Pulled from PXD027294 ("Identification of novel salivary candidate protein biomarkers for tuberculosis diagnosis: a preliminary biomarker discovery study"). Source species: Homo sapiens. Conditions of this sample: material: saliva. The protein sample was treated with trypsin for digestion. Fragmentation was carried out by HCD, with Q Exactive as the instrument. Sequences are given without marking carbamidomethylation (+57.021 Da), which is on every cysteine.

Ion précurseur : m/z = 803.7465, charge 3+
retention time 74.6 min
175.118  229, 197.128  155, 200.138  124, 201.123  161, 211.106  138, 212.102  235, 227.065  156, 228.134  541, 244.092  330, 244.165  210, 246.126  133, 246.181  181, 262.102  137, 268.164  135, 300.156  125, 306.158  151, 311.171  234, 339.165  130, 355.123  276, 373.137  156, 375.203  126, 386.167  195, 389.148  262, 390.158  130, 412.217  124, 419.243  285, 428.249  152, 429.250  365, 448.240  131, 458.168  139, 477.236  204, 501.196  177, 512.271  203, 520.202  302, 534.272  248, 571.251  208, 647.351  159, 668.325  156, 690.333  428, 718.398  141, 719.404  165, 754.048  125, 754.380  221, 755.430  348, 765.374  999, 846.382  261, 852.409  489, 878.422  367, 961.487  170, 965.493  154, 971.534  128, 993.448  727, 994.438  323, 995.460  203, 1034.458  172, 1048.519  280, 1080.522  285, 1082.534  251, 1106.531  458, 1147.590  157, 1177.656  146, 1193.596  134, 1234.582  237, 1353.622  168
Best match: LNFPSVQK(+43.01)VCLDLSPGYSDVK
Reliability: leaning
Neutral mass: 2408.218 Da
Annotation:
200.138,a2
211.106,b2-NH3
228.134,b2
246.181,y2
306.158,y5²⁺
375.203,b3
389.148,int CLD
412.217,int PSVQ
448.240,y4
520.202,int PGYSD
668.325,y6
765.374,y7
852.409,y8
965.493,y9
1080.522,y10
1082.534,b19²⁺
1193.596,y11
1353.622,y12